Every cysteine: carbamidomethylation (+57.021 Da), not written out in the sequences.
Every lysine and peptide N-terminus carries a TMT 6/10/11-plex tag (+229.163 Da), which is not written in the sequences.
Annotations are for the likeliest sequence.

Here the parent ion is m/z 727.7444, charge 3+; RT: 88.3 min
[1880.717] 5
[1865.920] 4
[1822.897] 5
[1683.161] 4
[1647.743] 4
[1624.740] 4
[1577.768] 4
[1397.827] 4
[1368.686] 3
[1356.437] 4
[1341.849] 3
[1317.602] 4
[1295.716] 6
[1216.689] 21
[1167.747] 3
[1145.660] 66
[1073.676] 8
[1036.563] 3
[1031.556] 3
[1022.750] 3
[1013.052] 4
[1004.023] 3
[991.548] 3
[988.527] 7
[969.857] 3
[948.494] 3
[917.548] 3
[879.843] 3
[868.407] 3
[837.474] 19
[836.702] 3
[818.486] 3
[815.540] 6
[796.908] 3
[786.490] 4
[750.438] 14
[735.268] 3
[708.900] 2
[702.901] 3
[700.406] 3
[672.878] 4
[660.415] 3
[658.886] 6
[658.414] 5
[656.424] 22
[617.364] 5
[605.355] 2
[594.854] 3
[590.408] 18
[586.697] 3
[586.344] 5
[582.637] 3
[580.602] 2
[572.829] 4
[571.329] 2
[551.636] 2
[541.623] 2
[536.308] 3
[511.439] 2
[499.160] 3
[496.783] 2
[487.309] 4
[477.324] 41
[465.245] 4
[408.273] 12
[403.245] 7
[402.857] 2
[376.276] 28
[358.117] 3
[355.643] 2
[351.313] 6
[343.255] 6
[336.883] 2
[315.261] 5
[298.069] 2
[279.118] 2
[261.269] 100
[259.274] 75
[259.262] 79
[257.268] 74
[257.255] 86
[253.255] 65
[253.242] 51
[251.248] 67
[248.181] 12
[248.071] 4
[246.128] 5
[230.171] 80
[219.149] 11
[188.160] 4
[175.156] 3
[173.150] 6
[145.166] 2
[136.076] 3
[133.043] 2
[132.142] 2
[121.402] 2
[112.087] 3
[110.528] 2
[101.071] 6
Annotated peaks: y1 = 376.276 | y2 = 477.324 | y3 = 590.408 | y4 = 750.438 | y5 = 837.474 | y7 = 1036.563 | b1 = 343.255 | b3 = 815.540 | b3²⁺ = 408.273 | b5²⁺ = 487.309 | b7 = 1145.660 | b8 = 1216.689 | b9²⁺ = 672.878 | y6-NH3 = 948.494 | a1 = 315.261 | imm Q = 101.071 | imm C(cam) = 133.043 | tag ion = 230.171
Candidate sequences: {"LKDASGDAQSCITK": "near certain, 99%"}
Modifications: only the fixed ones
Calculated monoisotopic mass: 2180.2080 Da
Intensity explained: 28%
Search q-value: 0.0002
Taxon: Mytilus galloprovincialis
Neutral mass: 2180.211 Da
Order not fixed by the main ion series: K2-D3, A4-S5, G6-D7

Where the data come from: Organism(s): Mytilus galloprovincialis. Conditions of this sample: material: oocytes; multiplexed conditions: seawater control, DMSO 1.5 M, ethylene glycol 1.5 M, each cryoprotectant with flash freezing or monitored slow freezing; fraction: 6. The proteins underwent trypsin digestion. The measurements were made on LTQ Orbitrap Elite.